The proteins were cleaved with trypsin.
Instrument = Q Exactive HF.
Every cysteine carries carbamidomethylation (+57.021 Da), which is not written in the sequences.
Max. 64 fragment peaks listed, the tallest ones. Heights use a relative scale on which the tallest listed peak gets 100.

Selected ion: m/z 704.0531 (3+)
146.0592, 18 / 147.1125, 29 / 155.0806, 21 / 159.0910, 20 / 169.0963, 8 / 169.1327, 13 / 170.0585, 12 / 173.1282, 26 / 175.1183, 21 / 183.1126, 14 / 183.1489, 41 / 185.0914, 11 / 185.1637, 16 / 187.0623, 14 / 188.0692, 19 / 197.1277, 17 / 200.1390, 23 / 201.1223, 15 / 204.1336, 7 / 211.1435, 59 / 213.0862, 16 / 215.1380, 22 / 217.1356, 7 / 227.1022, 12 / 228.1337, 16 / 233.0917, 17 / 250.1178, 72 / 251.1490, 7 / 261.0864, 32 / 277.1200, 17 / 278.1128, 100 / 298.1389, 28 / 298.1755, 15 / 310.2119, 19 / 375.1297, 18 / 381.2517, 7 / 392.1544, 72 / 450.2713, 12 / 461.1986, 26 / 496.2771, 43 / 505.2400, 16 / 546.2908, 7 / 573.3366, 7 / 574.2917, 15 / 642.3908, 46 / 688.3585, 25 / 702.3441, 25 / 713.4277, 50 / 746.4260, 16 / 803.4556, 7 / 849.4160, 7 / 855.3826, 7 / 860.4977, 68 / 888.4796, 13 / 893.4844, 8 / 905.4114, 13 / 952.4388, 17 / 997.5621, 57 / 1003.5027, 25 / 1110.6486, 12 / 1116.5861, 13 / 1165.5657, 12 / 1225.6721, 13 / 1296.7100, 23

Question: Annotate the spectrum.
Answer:
175.1183 y1
642.3908 y6
713.4277 y7
860.4977 y8
997.5621 y9
1110.6486 y10
1225.6721 y11
1296.7100 y12
803.4556 y15++
278.1128 b2
392.1544 b3
505.2400 b4
746.4260 y14-NH3++
261.0864 b2-NH3
375.1297 b3-NH3
250.1178 a2
169.0963 internal AP
183.1489 internal IP-CO
185.0914 internal PS
200.1390 internal NI-CO
211.1435 internal IP
228.1337 internal NI
251.1490 internal IH
310.2119 internal PLV
381.2517 internal PLVA
496.2771 internal PLVAD

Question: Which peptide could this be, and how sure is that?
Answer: NYNIPLVADIHFAPSVALR, 99%